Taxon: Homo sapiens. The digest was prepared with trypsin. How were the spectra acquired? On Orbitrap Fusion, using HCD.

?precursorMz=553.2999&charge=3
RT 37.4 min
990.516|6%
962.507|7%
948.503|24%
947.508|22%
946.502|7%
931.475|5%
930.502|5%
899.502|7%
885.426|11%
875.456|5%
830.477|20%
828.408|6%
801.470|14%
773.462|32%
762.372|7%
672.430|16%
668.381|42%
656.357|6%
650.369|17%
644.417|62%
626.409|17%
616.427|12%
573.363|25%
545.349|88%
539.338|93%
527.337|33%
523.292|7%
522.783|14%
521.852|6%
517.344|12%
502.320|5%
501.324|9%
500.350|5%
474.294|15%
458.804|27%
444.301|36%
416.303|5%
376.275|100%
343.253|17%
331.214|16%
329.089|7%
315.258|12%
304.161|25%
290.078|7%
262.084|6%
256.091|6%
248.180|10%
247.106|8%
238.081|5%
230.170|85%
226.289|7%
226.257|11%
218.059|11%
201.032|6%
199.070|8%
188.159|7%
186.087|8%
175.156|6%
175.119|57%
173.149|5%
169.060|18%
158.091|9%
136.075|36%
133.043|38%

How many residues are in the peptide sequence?
Residue count: 10.

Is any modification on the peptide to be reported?
Yes, the peptide is modified: a TMT 6/10/11-plex tag on the N-terminus, carbamidomethylation on C7 and a TMT 6/10/11-plex tag on K10.

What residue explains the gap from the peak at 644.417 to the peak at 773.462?
Observed 129.045, residue mass 129.043, matched to glutamate (E).

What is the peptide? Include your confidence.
{"(+229.16)-TLTVEGC(+57.02)EYK(+229.16)": "firm"}

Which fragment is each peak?
133.043: immonium C(cam), 136.075: immonium Y, 218.059: internal GC(+57.02), 230.170: intact tag, 262.084: internal C(+57.02)E-28, 290.078: internal C(+57.02)E, 331.214: b1, 376.275: y1, 416.303: a2, 444.301: b2, 527.337: b3-18, 539.338: y2, 545.349: b3, 626.409: b4-18, 644.417: b4, 650.369: y3-18, 668.381: y3, 773.462: b5, 828.408: y4, 830.477: b6, 885.426: y5, 990.516: b7

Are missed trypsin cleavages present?
No missed sites.

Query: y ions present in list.
y1, y2, y3, y4 and y5.

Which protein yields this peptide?
Proteasome activator complex subunit 4 (PSME4, Q14997), residues 952 to 961.

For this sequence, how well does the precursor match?
The calculated m/z equals 553.3006; accordingly, the error equals -1.2 ppm.